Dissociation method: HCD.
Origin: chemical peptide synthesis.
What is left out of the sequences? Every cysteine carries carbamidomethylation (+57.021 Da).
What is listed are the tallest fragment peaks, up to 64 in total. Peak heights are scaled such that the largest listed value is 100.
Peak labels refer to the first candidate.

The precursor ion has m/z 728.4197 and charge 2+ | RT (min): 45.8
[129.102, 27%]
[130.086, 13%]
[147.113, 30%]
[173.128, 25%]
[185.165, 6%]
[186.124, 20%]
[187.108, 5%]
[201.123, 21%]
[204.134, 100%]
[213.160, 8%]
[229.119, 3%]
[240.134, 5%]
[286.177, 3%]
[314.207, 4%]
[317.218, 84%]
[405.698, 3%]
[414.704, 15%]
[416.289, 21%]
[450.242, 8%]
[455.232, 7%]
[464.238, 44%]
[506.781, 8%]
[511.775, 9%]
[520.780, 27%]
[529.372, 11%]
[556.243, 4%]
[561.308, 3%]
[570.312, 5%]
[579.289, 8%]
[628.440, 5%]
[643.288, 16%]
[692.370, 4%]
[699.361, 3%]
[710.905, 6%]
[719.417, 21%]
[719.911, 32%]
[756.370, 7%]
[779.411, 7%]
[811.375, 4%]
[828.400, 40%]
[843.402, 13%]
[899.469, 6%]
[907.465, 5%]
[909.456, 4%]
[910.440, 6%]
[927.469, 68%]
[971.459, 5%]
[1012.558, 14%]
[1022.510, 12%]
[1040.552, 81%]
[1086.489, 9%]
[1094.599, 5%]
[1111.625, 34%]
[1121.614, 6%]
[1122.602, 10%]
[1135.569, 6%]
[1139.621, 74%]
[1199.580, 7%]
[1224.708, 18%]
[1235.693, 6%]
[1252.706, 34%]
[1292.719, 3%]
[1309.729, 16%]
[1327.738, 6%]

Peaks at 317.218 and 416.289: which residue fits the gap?
A residue mass of 99.068, that of valine (V), matches the observed gap of 99.071.

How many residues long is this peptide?
Number of residues: 12.

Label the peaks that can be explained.
147.113 [y(1)], 204.134 [y(2)], 317.218 [y(3)], 416.289 [y(4)], 529.372 [y(5)], 628.440 [y(6)], 699.361 [b(5)], 828.400 [b(6)], 414.704 [b(6)^2], 927.469 [b(7)], 464.238 [b(7)^2], 1040.552 [b(8)], 520.780 [b(8)^2], 1139.621 [b(9)], 570.312 [b(9)^2], 1252.706 [b(10)], 1309.729 [b(11)], 129.102 [y(1)-H2O], 130.086 [y(1)-NH3], 186.124 [y(2)-H2O], 187.108 [y(2)-NH3], 811.375 [b(6)-NH3], 405.698 [b(6)-H2O^2], 909.456 [b(7)-H2O], 910.440 [b(7)-NH3], 455.232 [b(7)-H2O^2], 511.775 [b(8)-H2O^2], 1121.614 [b(9)-H2O], 1122.602 [b(9)-NH3], 561.308 [b(9)-H2O^2], 899.469 [a(7)], 1012.558 [a(8)], 1111.625 [a(9)], 1224.708 [a(10)], 719.417 [parent-H2O^2], 719.911 [parent-NH3^2], 185.165 [int(VL-CO)], 201.123 [int(EV-CO)], 213.160 [int(VL)], 229.119 [int(EV)]

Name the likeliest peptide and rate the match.
QLRDWEVLVLGK (99%)

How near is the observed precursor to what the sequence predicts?
From the calculated m/z, 728.4196, an error of +0.2 ppm follows.

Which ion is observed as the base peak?
That's y(2) at m/z 204.134, in other words the last 2 residues (GK), charge 1+.